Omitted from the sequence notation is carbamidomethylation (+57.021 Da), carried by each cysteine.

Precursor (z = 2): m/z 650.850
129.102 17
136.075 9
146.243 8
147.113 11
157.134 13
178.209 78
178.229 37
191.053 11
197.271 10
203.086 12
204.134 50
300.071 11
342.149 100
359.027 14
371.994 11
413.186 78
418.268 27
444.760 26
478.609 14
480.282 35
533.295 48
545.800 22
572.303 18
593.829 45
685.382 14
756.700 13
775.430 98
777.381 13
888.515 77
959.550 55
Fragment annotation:
y1-H2O+	129.102
y1+	147.113
internal MA	203.086
y2+	204.134
b3+	342.149
b4+	413.186
y4+	418.268
y7++	444.760
y8++	480.282
y5+	533.295
y9++	545.800
internal LK[GG]DT	572.303
y6+	775.430
y7+	888.515
y8+	959.550
Proposed peptide: [Gln->pyro-Glu]-QVMALK[GG]DTIGK [high, 99%]
Modifications: cyclisation to pyroglutamate on the N-terminus and a diglycine remnant of ubiquitin on K6
Chemical formula: C56H97N15O18S
Monoisotopic mass: 1299.6857 Da
Intensity explained: 69%
Cleavages seen: 8 of 10
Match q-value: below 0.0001
Protein match: Outer dense fiber protein 2 (ODF2, Q5BJF6)
Position in protein: 224-234
Species: Homo sapiens
Residues the ladder does not order: Q1-V2, T8-I9

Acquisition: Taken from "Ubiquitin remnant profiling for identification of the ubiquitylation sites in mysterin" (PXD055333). Sample organism: Homo sapiens. Conditions of this sample: strain: HEK293T; material: cells; genotype: mysterin RING finger and RZ finger mutant (H4014N/H4509A) overexpression; extract: K-ε-GG ubiquitin remnant peptide enrichment. The peptides result from digestion with trypsin. Instrument = Orbitrap Fusion Lumos; fragmentation = HCD.